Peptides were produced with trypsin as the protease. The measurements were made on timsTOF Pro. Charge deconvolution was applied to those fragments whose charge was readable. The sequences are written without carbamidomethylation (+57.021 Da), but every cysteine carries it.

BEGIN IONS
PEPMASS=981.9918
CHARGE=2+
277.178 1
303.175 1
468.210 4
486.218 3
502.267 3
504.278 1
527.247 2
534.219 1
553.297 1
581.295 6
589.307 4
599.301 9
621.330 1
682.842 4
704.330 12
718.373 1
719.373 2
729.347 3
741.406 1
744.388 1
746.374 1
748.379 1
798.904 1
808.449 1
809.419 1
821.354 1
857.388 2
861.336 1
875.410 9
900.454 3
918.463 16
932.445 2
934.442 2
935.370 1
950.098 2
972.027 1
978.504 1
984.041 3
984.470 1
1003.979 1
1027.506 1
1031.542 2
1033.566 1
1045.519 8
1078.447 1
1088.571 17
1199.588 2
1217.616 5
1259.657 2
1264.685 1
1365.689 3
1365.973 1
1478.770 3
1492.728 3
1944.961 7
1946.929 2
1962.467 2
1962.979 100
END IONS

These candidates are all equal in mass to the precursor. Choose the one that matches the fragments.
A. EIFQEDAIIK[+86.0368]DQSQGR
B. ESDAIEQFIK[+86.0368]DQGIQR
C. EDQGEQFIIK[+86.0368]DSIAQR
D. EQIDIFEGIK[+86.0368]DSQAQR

(D)
Count of matched b and y ions: 0 for A, 1 for B, 1 for C and 16 for D.

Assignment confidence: 90%
Fragment ions: prec 1962.979 | y9 1088.571 | y7 918.463 | y6 704.330 | b7 875.410 | b5 599.301 | b9 1045.519 | b5-H2O 581.295 | y10 1217.616 | b4-H2O 468.210 | y11++ 682.842 | y5 589.307 | b4 486.218 | y4 502.267 | b6-NH3 729.347 | y7-H2O 900.454 | b8 932.445 | b7-H2O 857.388 | b10 1259.657 | y8 1031.542 | y10-H2O 1199.588 | b10-H2O++ 621.330 | y2 303.175 | b6 746.374 | b9-H2O 1027.506 | a6 718.373